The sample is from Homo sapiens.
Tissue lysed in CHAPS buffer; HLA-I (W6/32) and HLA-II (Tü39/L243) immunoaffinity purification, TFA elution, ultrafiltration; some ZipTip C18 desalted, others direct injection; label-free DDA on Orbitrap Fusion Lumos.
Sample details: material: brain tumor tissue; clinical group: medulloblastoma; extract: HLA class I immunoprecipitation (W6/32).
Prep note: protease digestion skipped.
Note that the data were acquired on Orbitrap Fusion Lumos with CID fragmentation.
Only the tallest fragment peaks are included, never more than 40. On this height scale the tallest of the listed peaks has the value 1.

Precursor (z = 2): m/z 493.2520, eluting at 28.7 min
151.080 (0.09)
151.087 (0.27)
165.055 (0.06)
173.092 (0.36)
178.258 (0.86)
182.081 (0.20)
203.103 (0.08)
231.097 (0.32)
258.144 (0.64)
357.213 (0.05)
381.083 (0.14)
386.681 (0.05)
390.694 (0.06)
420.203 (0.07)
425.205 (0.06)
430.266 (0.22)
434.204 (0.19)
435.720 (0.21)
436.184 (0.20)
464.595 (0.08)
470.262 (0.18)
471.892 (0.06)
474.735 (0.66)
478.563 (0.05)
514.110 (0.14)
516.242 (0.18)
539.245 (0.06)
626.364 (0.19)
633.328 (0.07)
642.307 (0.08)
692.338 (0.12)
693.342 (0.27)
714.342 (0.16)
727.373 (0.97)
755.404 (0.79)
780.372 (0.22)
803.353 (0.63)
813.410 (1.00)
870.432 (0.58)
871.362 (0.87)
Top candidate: TEERPTVGP - 0.99
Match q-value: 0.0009 | From protein: Lysine-specific demethylase 3B (KDM3B, Q7LBC6) | Location: 746-754 | Protein's organism: Homo sapiens | Observed mass: 984.489 Da | Stretches of unproven order: T1-E2, P5-T6
Identified fragments: b7 813.410, y7 755.404, TVG internal 258.144, b8 870.432, y2 173.092, b2 231.097, b8^2 435.720, y6 626.364, y5 470.262, b4 516.242, b6 714.342, a2 203.103